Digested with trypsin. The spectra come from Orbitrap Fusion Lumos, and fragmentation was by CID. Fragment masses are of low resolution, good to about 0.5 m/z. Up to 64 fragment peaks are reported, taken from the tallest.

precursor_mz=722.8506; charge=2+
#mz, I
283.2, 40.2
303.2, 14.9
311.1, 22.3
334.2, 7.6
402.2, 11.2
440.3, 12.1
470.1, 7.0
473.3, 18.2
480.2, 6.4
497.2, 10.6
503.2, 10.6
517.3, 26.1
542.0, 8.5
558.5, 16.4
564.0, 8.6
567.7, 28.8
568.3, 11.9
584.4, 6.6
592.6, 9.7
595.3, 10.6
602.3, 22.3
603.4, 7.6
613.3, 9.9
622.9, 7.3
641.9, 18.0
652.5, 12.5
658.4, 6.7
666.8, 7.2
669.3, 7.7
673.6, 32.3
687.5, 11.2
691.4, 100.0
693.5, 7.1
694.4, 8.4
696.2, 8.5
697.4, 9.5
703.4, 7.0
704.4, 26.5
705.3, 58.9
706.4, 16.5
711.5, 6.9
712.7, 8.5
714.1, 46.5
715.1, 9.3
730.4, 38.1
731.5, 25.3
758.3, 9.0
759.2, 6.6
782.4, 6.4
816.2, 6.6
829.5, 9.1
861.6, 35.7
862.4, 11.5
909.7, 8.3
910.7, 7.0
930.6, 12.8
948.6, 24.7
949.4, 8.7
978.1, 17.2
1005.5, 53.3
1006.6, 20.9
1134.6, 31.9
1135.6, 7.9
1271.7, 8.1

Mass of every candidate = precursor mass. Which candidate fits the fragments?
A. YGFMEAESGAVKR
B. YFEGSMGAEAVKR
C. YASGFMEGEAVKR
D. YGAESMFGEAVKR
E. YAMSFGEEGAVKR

It is B, YFEGSMGAEAVKR. Matched b and y ions by option: 3 for A, 17 for B, 4 for C, 4 for D and 4 for E.

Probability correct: 0.99
Ion assignments: 1005.5 is y10, 714.1 is precursor-H2O++, 283.2 is a2, 730.4 is y7, 861.6 is y8, 673.6 is y6, 1134.6 is y11, 948.6 is y9, 311.1 is b2, 602.3 is y5, 1006.6 is y10 M+1, 473.3 is y4, 303.2 is y2, 930.6 is y9-H2O, 440.3 is b3, 862.4 is y8 M+1, 402.2 is y3, 503.2 is y10++, 497.2 is b4, 697.4 is b6-H2O, 949.4 is y9 M+1, 1135.6 is y11 M+1, 603.4 is y5 M+1, 480.2 is b4-NH3